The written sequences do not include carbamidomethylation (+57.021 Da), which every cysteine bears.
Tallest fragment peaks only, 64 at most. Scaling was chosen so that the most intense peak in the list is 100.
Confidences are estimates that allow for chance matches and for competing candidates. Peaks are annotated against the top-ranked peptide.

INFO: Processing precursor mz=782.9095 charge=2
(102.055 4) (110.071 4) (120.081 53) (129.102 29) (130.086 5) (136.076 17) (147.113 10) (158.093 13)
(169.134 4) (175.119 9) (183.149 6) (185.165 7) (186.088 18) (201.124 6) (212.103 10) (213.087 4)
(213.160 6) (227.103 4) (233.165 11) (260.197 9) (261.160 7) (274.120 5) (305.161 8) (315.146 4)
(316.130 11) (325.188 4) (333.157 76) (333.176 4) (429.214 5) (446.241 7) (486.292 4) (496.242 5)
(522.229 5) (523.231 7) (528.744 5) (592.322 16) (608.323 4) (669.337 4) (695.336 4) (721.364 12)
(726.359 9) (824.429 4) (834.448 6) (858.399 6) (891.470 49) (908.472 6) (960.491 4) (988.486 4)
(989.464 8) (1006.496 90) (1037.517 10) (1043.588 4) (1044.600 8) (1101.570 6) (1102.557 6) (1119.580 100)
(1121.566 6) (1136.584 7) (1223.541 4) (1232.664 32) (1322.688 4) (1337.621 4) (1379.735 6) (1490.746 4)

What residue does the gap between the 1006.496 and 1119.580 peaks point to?
The two peaks differ by 113.084; this matches leucine or isoleucine (L/I), residue mass 113.084.

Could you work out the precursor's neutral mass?
Computed: 1563.804 Da. Method: (m/z − 1.00728) × 2.

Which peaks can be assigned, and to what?
175.119 (y1 +R), 592.322 (y5), 721.364 (y6 +E), 834.448 (y7 +I), 891.470 (y8 +G), 1006.496 (y9 +N[Deamidated]), 1119.580 (y10 +L), 1232.664 (y11 +I), 1379.735 (y12 +F), 186.088 (b2 +NA), 333.157 (b3 +F), 446.241 (b4 +I), 988.486 (y9-H2O), 989.464 (y9-NH3), 1101.570 (y10-H2O), 1102.557 (y10-NH3), 608.323 (y11-NH3++), 315.146 (b3-H2O), 316.130 (b3-NH3), 429.214 (b4-NH3), 158.093 (a2), 305.161 (a3), 233.165 (internal FI-CO), 261.160 (internal FI), 102.055 (immonium E), 120.081 (immonium F)

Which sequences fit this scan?
NAFILN[Deamidated]GIEGFNVR [0.99]

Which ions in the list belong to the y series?
y1, y5, y6, y7, y8, y9, y10, y11 and y12.

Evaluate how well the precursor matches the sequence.
Theoretical m/z = 782.9095, thus error = -0.1 ppm.